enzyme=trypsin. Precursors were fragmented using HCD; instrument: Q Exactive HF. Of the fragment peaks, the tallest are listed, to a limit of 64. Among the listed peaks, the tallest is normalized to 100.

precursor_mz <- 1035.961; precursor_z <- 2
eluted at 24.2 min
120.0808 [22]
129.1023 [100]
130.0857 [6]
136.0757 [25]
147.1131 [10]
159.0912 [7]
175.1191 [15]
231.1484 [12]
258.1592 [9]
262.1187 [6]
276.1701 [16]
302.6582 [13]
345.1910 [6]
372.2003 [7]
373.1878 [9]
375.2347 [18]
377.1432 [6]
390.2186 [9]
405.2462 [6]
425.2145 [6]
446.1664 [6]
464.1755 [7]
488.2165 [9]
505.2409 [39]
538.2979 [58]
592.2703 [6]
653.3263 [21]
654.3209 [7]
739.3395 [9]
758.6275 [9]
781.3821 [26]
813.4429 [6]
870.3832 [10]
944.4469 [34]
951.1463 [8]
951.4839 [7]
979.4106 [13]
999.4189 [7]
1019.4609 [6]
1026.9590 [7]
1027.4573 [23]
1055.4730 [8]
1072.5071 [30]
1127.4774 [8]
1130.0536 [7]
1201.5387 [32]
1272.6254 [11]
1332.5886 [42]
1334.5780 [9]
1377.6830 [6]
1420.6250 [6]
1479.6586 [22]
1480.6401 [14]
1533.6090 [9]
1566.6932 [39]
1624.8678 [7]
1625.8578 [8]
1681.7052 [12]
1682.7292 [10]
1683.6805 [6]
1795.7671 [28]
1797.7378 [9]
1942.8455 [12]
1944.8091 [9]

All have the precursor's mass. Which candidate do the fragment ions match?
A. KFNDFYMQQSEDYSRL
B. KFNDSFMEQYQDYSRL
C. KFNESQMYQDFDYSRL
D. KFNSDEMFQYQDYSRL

B, that is, KFNDSFMEQYQDYSRL.

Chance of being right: 90%
Marked peaks: 120.0808 immonium F | 136.0757 immonium Y | 258.1592 b2-18 | 262.1187 int. FN | 276.1701 b2 | 372.2003 b3-18 | 373.1878 b3-17 | 375.2347 y3 | 377.1432 int. FND | 390.2186 b3 | 464.1755 int. FNDS | 488.2165 b4-17 | 505.2409 b4 | 538.2979 y4 | 592.2703 b5 | 653.3263 y5 | 739.3395 b6 | 781.3821 y6 | 870.3832 b7 | 944.4469 y7 | 999.4189 b8 | 1026.9590 precursor-18^2 | 1027.4573 precursor-17^2 | 1055.4730 y8-17 | 1072.5071 y8 | 1127.4774 b9 | 1201.5387 y9 | 1332.5886 y10 | 1479.6586 y11 | 1533.6090 b12 | 1566.6932 y12 | 1681.7052 y13 | 1795.7671 y14 | 1942.8455 y15